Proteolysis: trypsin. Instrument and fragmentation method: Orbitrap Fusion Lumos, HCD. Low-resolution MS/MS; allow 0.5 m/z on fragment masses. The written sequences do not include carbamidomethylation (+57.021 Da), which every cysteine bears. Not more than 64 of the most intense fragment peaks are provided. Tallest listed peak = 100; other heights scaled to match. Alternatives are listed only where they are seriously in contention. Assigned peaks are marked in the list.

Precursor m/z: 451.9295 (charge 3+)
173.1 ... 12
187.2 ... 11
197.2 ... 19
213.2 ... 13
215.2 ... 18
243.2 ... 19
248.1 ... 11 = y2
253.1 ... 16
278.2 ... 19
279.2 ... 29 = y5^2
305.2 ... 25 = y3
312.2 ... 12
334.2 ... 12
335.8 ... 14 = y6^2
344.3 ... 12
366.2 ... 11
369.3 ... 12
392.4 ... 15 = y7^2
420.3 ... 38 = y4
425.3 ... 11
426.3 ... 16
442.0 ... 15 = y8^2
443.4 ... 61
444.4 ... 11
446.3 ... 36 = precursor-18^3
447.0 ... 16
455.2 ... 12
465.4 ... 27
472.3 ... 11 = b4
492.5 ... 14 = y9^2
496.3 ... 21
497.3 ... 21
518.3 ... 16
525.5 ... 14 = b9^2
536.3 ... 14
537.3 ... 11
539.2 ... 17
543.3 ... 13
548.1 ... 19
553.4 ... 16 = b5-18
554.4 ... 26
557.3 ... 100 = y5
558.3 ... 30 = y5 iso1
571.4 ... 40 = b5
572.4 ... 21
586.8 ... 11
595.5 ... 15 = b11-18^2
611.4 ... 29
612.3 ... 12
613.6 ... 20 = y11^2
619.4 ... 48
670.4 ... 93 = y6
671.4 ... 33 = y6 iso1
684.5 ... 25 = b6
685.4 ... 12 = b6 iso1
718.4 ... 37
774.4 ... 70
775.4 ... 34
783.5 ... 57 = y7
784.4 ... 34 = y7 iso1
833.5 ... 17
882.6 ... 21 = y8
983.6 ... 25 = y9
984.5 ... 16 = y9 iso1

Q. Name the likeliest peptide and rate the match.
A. KLETVILHDGTK (0.99)

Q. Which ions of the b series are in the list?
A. b4, b5, b6 and b9.

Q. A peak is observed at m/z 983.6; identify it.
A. Identity of m/z 983.6: y9 - the last 9 residues (TVILHDGTK), charge 1+.

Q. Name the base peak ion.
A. The peak at m/z 557.3 is assigned to y5, which represents the last 5 residues (HDGTK), charge 1+.